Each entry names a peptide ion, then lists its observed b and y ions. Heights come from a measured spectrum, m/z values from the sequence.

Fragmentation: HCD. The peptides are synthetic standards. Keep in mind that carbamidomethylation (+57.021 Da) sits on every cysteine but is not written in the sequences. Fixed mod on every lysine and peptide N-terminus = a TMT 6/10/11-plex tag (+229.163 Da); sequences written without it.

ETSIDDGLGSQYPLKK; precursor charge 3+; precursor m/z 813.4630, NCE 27
359.213 = 17 <b1>
367.270 = 4 <y2^2+>
376.276 = 21 <y1>
460.260 = 7 <b2>
472.339 = 65 <y4^2+>
547.292 = 6 <b3>
553.871 = 28 <y5^2+>
617.900 = 11 <y6^2+>
660.377 = 12 <b4>
661.416 = 13 <y7^2+>
689.927 = 22 <y8^2+>
733.534 = 5 <y2>
746.469 = 3 <y9^2+>
774.979 = 100 <y10^2+>
832.493 = 49 <y11^2+>
846.618 = 4 <y3>
890.006 = 16 <y12^2+>
890.430 = 53 <b6>
943.670 = 70 <y4>
946.548 = 3 <y13^2+>
947.452 = 21 <b7>
990.064 = 9 <y14^2+>
1032.057 = 21 <b15^2+>
1040.588 = 19 <y15^2+>
1060.536 = 17 <b8>
1106.734 = 14 <y5>
1117.557 = 8 <b9>
1204.589 = 8 <b10>
1234.792 = 2 <y6>
1332.648 = 11 <b11>
1378.846 = 2 <y8>
1495.711 = 9 <b12>

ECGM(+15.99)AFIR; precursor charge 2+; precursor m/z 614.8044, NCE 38
175.119 = 100 <y1>
288.203 = 7 <y2>
359.213 = 29 <b1>
435.271 = 5 <y3>
506.309 = 15 <y4>
519.243 = 6 <b2>
576.265 = 13 <b3>
723.300 = 7 <b4>
794.337 = 11 <b5>
870.396 = 2 <y7>
941.406 = 6 <b6>
1054.490 = 1 <b7>

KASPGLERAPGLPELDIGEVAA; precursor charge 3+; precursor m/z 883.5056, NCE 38
161.092 = 13 <y2>
260.160 = 3 <y3>
329.736 = 3 <b2^2+>
373.252 = 11 <b3^2+>
450.289 = 3 <b5^2+>
571.353 = 3 <b7^2+>
587.428 = 10 <b1>
649.403 = 13 <b8^2+>
658.465 = 5 <b2>
684.922 = 7 <b9^2+>
745.497 = 7 <b3>
761.959 = 13 <b11^2+>
818.501 = 34 <b12^2+>
867.027 = 2 <b13^2+>
931.549 = 33 <b14^2+>
988.091 = 8 <b15^2+>
1045.604 = 100 <b16^2+>
1102.146 = 5 <b17^2+>
1130.657 = 16 <b18^2+>
1141.698 = 2 <b7>
1195.178 = 20 <b19^2+>

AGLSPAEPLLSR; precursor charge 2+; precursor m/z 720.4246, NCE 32
175.119 = 27 <y1>
262.151 = 6 <y2>
301.207 = 30 <b1>
358.229 = 19 <b2>
375.235 = 5 <y3>
471.313 = 41 <b3>
558.345 = 54 <b4>
585.372 = 91 <y5>
714.414 = 4 <y6>
726.435 = 17 <b6>
785.452 = 3 <y7>
855.477 = 100 <b7>
882.504 = 47 <y8>
952.530 = 4 <b8>
969.536 = 38 <y9>
1065.614 = 18 <b9>
1082.620 = 9 <y10>
1139.642 = 37 <y11>
1178.698 = 9 <b10>
1265.730 = 10 <b11>

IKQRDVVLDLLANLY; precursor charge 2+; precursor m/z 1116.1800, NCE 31
295.165 = 3 <y2>
343.254 = 5 <b1>
409.208 = 1 <y3>
480.245 = 1 <y4>
649.421 = 6 <b7^2+>
700.512 = 3 <b2>
705.964 = 8 <b8^2+>
763.477 = 100 <b9^2+>
820.019 = 28 <b10^2+>
876.561 = 39 <b11^2+>
912.080 = 41 <b12^2+>
934.524 = 1 <y8>
945.057 = 1 <y14^2+>
969.101 = 80 <b13^2+>
1025.643 = 40 <b14^2+>
1099.699 = 8 <b5>
1297.836 = 2 <b7>
1410.920 = 1 <b8>
1525.947 = 3 <b9>

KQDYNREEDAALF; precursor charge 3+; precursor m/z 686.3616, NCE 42
166.086 = 49 <y1>
279.170 = 11 <y2>
294.218 = 7 <b1^2+>
358.247 = 6 <b2^2+>
415.760 = 67 <b3^2+>
497.292 = 11 <b4^2+>
554.314 = 15 <b5^2+>
587.428 = 8 <b1>
632.364 = 6 <b6^2+>
696.885 = 6 <b7^2+>
715.487 = 4 <b2>
761.407 = 14 <b8^2+>
818.920 = 100 <b9^2+>
830.514 = 24 <b3>
854.439 = 19 <b10^2+>
889.957 = 4 <b11^2+>
950.458 = 4 <y8>
1107.620 = 2 <b5>
1227.564 = 2 <y10>

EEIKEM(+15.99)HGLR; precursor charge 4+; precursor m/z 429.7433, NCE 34
175.119 = 13 <y1>
241.645 = 35 <y4^2+>
288.203 = 6 <y2>
315.163 = 10 <y5^2+>
345.224 = 77 <y3>
359.213 = 7 <b1>
379.684 = 1 <y6^2+>
410.239 = 1 <y8^3+>
457.916 = 3 <b7^3+>
476.923 = 2 <b8^3+>
479.802 = 81 <b4^2+>
482.283 = 41 <y4>
488.255 = 39 <b2>
514.618 = 1 <b9^3+>
544.324 = 100 <b5^2+>
558.313 = 2 <y7^2+>
601.339 = 4 <b3>
617.841 = 13 <b6^2+>
629.319 = 2 <y5>

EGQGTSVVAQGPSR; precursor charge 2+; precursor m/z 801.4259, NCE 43
175.119 = 57 <y1>
262.151 = 3 <y2>
359.213 = 100 <b1>
416.225 = 73 <y4>
544.293 = 38 <b3>
601.314 = 18 <b4>
615.321 = 18 <y6>
702.362 = 18 <b5>
714.389 = 10 <y7>
789.394 = 47 <b6>
813.458 = 7 <y8>
888.462 = 36 <b7>
900.490 = 10 <y9>
987.531 = 19 <b8>
1001.537 = 4 <y10>
1058.559 = 21 <y11>
1186.617 = 5 <y12>
1243.648 = 16 <b11>
1427.733 = 1 <b13>